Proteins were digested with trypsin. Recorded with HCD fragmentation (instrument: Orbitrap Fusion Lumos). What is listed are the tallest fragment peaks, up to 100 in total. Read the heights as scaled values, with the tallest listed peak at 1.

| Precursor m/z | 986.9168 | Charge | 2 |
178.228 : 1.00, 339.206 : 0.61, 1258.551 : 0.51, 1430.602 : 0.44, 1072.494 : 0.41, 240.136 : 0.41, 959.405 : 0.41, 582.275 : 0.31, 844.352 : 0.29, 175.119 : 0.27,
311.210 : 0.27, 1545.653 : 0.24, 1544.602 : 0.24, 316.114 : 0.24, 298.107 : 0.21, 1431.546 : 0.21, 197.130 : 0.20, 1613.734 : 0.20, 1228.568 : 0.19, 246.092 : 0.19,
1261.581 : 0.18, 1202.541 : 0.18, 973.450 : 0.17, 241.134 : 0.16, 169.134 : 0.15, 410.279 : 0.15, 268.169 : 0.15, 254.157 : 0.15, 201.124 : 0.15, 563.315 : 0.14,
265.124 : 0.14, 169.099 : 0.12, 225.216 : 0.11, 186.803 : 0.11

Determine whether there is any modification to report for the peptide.
No modifications to list.

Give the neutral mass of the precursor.
The calculation (m/z − 1.00728) × 2 returns 1971.819 Da.

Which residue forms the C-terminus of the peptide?
That is arginine (R).

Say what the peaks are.
175.119 -> y1 +R, 582.275 -> y4 +EFM, 844.352 -> y6 +FD, 959.405 -> y7 +D, 1072.494 -> y8 +I, 1258.551 -> y10 +GE, 1430.602 -> y12 +GD, 1544.602 -> y13 +N, 316.114 -> b3 +EAD, 298.107 -> b3-H2O

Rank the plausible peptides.
EADLNGDGEIDFDEFMR, probability 0.99

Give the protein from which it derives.
Uncharacterized protein (I4F81_004988, A0ACC3BWJ5, Pyropia yezoensis), residues 131 to 147.

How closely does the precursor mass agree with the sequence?
Theory gives m/z 986.9151; the error is then +1.7 ppm.